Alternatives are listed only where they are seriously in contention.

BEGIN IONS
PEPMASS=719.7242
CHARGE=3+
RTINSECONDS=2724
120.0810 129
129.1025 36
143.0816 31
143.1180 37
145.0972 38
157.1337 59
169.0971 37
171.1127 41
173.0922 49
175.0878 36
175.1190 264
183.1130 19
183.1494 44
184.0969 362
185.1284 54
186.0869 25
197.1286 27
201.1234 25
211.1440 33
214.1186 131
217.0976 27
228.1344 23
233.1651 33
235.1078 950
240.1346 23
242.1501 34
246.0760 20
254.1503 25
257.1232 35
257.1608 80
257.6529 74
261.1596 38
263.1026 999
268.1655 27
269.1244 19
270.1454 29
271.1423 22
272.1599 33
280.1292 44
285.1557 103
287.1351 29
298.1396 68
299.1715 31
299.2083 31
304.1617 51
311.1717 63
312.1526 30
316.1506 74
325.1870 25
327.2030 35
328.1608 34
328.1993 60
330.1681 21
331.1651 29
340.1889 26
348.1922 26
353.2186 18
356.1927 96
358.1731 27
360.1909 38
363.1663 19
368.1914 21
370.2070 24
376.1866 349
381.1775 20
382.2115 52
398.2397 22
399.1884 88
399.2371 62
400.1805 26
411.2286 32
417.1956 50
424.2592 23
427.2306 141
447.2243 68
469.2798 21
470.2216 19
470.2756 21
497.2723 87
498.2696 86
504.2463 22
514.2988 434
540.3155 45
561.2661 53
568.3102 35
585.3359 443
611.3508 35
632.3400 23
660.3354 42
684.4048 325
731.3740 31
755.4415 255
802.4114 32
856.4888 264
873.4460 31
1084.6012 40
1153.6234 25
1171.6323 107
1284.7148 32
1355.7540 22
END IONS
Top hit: DFLAGGVAAAISK[Succinyl]TAVAPIER - confident, 99%
Mods: succinylation on K13
Chemical formula: C96H157N25O31
Share of listed intensity explained: 79%
Backbone bonds with an ion: 18 of 20
Organism: Mus musculus
Residues the ladder does not order: D1-F2, P18-I19
Peak annotations: y1 175.1190; y2 304.1617; y4 514.2988; y4(2+) 257.6529; y5 585.3359; y6 684.4048; y7 755.4415; y8 856.4888; y9 1084.6012; y10 1171.6323; y11 1284.7148; y12 1355.7540; b2 263.1026; b3 376.1866; b4 447.2243; b5 504.2463; b6 561.2661; b7 660.3354; b8 731.3740; b9 802.4114; b10 873.4460; y2-NH3 287.1351; y3-H2O 399.2371; y4-NH3 497.2723; y5-NH3 568.3102; y10-H2O 1153.6234; b3-H2O 358.1731; a2 235.1078; a3 348.1922; a7 632.3400; AA internal 143.0816; VA-CO internal 143.1180; TA-CO internal 145.0972; LA-CO internal 157.1337; AP internal 169.0971; VA internal 171.1127; TA internal 173.0922; IS-H2O internal 183.1130; PI-CO internal 183.1494; LA internal 185.1284; AGG internal 186.0869; IS internal 201.1234; PI internal 211.1440; GGV internal 214.1186; GVA internal 228.1344; FL-CO internal 233.1651; LAG internal 242.1501; AIS-H2O internal 254.1503; FL internal 261.1596; VAP internal 268.1655; AIS internal 272.1599; AGGV internal 285.1557; SK[Succinyl]-H2O internal 298.1396; LAGG internal 299.1715; SK[Succinyl] internal 316.1506; AAAI internal 327.2030; K[Succinyl]T internal 330.1681; PIE internal 340.1889; SK[Succinyl]T-H2O internal 399.1884; SK[Succinyl]T internal 417.1956; F immonium 120.0810

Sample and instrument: This sample is of Mus musculus origin. Conditions of this sample: strain: C57BL/6; material: brain tissue; treatment: sham (saline injection); time: 3 days after surgery; extract: succinyllysine-enriched peptides. The digesting enzyme was trypsin. Mass spectrometer Q Exactive HF, fragmentation HCD.